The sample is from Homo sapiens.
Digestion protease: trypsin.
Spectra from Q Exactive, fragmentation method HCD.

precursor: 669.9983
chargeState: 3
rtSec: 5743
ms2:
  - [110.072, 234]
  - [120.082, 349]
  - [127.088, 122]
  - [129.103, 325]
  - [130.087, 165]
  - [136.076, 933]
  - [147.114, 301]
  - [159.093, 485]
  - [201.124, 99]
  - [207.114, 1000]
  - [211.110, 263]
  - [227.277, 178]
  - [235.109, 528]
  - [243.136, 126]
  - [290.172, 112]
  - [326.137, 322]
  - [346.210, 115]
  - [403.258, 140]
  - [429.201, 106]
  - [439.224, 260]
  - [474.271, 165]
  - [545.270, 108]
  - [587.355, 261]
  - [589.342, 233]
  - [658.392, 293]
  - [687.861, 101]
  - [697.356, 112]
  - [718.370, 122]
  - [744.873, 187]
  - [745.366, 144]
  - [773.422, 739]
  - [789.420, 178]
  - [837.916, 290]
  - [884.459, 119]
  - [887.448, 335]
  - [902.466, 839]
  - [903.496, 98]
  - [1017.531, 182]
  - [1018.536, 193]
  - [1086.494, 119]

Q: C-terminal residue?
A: K, that is, lysine.

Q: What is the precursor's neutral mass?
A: 2006.973 Da. Working: subtract the proton mass 1.00728 from the m/z, then multiply by 3.

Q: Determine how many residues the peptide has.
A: Residue count: 16.

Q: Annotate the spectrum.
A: 207.114 is a2, 136.076 is imm Y, 235.109 is b2, 159.093 is imm W, 887.448 is y14 2+, 129.103 is y1-H2O, 147.114 is y1, 837.916 is y13 2+, 589.342 is y4, 1018.536 is y8 13C, 744.873 is y12 2+, 1017.531 is y8, 789.420 is y6, 130.087 is y1-NH3, 403.258 is y3, 290.172 is y2, 429.201 is int DLAE

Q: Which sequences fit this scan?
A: AYVWDNNKDLAEWLE(me)K
Posterior probability: 0.90